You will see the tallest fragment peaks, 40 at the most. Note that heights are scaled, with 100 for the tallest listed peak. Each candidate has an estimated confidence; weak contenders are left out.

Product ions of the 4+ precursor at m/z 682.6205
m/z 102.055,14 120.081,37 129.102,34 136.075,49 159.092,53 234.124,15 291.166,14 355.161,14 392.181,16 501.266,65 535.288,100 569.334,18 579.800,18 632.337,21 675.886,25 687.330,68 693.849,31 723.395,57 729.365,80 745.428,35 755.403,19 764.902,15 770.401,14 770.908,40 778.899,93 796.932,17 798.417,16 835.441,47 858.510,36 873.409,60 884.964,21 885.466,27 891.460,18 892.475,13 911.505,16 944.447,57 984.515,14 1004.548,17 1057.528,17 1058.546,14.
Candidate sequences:
- KLENFLIYNFPC[Propionamide]KGVELIPFSGK (0.20)
- KLENFLIYNFPC[Propionamide]KGVELLPFSGK (0.20)
Peak annotations (best match):
| m/z | ion |
|---|---|
| 102.055 | imm. E |
| 120.081 | imm. F |
| 129.102 | y(1)-18 |
| 136.075 | imm. Y |
| 291.166 | y(3) |
| 535.288 | y(5) |
| 632.337 | b(5) |
| 723.395 | y(13)^2+ |
| 745.428 | b(6) |
| 796.932 | y(14)^2+ |
| 858.510 | b(7) |
| 1004.548 | b(8)-17 |

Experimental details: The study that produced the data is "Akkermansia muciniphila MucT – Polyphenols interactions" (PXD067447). The origin of the sample is Akkermansia muciniphila ATCC BAA-835. Sample details: strain: MucT (ATCC BAA-835); material: cells; medium: basal medium; treatment: vehicle control; time: 12 h. The proteins were cleaved with trypsin. Precursors were fragmented using HCD; instrument: Orbitrap Exploris 480.